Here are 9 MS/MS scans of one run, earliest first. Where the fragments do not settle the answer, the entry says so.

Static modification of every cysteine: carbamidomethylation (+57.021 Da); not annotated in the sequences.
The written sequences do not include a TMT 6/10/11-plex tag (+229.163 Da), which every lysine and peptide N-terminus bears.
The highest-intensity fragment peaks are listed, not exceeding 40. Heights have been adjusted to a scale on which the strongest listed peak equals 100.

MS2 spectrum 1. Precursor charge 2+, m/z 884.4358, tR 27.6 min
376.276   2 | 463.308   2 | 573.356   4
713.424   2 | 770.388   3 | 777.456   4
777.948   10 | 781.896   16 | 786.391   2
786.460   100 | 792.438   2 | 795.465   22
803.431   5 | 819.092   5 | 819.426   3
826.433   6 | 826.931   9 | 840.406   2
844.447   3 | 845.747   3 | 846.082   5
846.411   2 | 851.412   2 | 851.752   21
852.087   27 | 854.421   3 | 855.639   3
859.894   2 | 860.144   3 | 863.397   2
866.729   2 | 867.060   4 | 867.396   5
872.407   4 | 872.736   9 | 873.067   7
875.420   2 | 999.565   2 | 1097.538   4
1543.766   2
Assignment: no reliable match
Precursor neutral mass: 1766.857 Da

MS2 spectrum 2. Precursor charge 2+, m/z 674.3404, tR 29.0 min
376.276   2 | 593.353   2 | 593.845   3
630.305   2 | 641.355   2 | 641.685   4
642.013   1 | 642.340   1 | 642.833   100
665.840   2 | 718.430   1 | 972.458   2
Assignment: NM(ox)LS(ph)NSK
Estimated confidence: 20%
Alternative assignments: NM(ox)LSNS(ph)K, probability 10%
Precursor neutral mass: 1346.666 Da
Assigned peaks (top candidate):
y1	376.28
p-CH4SO 2+	642.34
p-NH3 2+	665.84

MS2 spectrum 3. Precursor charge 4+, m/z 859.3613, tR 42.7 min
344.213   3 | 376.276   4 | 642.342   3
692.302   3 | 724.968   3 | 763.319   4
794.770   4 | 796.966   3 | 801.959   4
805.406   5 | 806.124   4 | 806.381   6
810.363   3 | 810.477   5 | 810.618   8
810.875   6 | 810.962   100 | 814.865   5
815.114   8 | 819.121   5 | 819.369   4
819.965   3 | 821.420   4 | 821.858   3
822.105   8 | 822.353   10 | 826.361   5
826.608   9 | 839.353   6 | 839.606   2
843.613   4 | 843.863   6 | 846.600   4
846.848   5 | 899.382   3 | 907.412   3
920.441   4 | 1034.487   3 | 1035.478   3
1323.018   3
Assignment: not identified
Precursor neutral mass: 3433.416 Da

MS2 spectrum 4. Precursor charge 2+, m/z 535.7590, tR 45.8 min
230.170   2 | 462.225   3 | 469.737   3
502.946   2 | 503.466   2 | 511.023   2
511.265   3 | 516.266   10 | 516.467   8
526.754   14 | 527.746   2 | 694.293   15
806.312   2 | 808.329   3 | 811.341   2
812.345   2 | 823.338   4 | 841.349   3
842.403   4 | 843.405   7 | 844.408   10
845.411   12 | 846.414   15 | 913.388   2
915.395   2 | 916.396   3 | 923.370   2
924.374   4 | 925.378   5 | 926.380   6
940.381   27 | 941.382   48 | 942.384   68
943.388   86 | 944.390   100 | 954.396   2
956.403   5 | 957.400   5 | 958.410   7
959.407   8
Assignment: no confident match
Precursor neutral mass: 1069.503 Da

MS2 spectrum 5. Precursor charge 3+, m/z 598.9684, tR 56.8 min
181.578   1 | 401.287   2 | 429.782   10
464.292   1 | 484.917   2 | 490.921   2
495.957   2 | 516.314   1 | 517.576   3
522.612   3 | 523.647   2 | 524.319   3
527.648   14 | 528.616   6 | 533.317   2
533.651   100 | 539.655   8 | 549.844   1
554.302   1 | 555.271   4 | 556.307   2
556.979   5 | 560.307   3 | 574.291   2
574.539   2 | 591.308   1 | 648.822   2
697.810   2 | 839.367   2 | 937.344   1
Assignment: none found
Precursor neutral mass: 1793.883 Da

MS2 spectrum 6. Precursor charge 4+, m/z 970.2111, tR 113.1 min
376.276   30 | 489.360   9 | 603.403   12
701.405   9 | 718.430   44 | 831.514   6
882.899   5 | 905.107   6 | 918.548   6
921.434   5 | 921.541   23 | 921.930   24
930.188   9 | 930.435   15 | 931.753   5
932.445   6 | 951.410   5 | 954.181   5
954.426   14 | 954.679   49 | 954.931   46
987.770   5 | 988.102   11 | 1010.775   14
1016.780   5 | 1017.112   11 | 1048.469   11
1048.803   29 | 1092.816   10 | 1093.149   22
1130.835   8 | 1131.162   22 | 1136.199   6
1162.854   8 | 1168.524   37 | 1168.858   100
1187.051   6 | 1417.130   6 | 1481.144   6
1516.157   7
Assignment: no reliable match
Precursor neutral mass: 3876.815 Da

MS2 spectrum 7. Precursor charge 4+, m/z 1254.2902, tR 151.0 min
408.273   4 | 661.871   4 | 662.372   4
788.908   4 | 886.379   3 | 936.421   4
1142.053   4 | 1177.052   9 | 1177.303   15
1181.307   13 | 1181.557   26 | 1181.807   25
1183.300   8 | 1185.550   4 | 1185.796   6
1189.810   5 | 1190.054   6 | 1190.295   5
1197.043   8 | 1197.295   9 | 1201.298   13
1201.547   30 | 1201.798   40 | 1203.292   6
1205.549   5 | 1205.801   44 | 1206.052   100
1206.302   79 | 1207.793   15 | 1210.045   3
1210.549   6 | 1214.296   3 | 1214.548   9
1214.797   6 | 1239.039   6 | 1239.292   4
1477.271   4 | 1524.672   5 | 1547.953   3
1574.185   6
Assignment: not identified
Precursor neutral mass: 5013.132 Da

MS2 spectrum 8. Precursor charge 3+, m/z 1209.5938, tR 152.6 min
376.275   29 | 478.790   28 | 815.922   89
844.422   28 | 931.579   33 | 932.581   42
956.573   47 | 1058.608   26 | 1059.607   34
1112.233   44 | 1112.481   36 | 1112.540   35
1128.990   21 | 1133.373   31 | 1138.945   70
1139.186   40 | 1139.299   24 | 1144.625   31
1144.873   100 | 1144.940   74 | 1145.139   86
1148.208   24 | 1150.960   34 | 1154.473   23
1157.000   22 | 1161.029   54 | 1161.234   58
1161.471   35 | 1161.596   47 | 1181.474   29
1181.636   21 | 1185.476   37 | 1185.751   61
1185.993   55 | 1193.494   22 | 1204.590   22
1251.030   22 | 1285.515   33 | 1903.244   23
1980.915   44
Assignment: none found
Precursor neutral mass: 3625.760 Da

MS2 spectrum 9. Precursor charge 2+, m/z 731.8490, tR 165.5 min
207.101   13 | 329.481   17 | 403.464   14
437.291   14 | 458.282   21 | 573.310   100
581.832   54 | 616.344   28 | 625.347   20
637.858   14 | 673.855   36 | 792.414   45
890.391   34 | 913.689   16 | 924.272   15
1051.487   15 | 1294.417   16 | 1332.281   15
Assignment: no peptide assigned
Precursor neutral mass: 1461.683 Da

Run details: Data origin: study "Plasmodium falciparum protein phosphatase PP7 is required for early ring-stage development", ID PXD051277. Sample organism: Plasmodium falciparum 3D7. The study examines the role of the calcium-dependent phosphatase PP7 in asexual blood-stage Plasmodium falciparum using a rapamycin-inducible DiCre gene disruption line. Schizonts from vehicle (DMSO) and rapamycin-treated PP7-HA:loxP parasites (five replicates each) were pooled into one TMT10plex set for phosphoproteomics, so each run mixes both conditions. Sample details: strain: 3D7 DiCre PP7-HA:loxP; material: schizonts (saponin-lysed parasite pellet); medium: RPMI 1640 with Albumax II in human erythrocytes; extract: SMOAC phosphopeptide enrichment, basic reversed-phase fractionation; tmt channels: vehicle (DMSO) vs rapamycin-induced PP7 disruption, 5 each; fraction: fraction 4. For digestion, trypsin was used. Spectra were acquired by CID fragmentation; the instrument was Orbitrap Eclipse.